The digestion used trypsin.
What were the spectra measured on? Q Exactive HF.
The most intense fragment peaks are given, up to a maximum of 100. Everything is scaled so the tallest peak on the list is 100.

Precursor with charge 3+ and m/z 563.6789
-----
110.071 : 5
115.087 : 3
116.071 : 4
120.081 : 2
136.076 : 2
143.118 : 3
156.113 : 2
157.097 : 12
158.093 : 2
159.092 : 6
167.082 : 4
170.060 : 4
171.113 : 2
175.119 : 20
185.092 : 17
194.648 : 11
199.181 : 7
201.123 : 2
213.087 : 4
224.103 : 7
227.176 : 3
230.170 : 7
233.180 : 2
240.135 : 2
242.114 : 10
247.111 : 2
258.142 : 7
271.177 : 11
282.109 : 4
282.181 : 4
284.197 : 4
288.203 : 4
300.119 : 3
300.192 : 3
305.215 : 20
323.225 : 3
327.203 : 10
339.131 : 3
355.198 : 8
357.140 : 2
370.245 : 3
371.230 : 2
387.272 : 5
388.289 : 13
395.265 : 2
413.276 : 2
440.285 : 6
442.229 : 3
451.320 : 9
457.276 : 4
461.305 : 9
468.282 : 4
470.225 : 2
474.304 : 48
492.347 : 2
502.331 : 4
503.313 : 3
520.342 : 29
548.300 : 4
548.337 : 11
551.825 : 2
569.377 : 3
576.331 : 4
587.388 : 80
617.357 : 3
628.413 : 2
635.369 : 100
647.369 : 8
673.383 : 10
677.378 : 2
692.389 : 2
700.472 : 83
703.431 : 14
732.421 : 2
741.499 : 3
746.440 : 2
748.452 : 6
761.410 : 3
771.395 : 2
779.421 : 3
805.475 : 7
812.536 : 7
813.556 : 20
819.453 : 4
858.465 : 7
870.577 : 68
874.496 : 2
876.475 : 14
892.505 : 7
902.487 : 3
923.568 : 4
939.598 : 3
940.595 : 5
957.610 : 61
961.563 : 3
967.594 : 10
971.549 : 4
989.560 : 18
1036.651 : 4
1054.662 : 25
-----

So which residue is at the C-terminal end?
Arginine, i.e. R.

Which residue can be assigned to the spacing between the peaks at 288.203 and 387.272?
The step is 99.069; valine (V) has residue mass 99.068 and matches it.

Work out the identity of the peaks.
[(635.37, "b3"), (700.47, "y6"), (587.39, "y5"), (870.58, "y8"), (957.61, "y9"), (474.30, "y4"), (520.34, "b2"), (1054.66, "y10"), (175.12, "y1"), (305.22, "tag ion"), (813.56, "y7"), (989.56, "b7"), (185.09, "int. PS"), (876.48, "b6"), (157.10, "int. PS-CO"), (271.18, "y2-NH3"), (548.34, "int. K[+304.2071]D"), (242.11, "int. PSG"), (355.20, "int. PSGL"), (858.47, "b6-H2O"), (199.18, "int. LL-CO"), (224.10, "int. PSG-H2O"), (387.27, "y3"), (288.20, "y2"), (167.08, "int. PS-H2O"), (1036.65, "y10-H2O"), (502.33, "b2-H2O"), (282.18, "int. ISV-H2O"), (282.11, "int. DPS-H2O"), (971.55, "b7-H2O"), (457.28, "y4-NH3"), (468.28, "int. PSGLL"), (819.45, "b5"), (213.09, "int. DP"), (284.20, "int. GLL"), (939.60, "y9-H2O"), (617.36, "b3-H2O"), (227.18, "int. LL"), (961.56, "a7"), (143.12, "int. GL-CO"), (569.38, "y5-H2O"), (370.25, "y3-NH3"), (503.31, "b2-NH3"), (300.19, "int. ISV"), (300.12, "int. DPS"), (158.09, "y1-NH3"), (171.11, "int. GL"), (551.83, "b8 2+"), (413.28, "int. LISV"), (732.42, "b4"), (371.23, "int. SGLL"), (492.35, "a2"), (201.12, "int. IS"), (357.14, "int. DPSG")]

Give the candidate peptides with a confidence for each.
SK[+304.2071]DPSGLLISVIR
ID confidence: high
Lower-ranked matches: nothing close

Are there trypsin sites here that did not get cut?
Missed sites: 1, after K2.

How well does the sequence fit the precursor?
From the calculated m/z, 563.6792, an error of -0.5 ppm follows.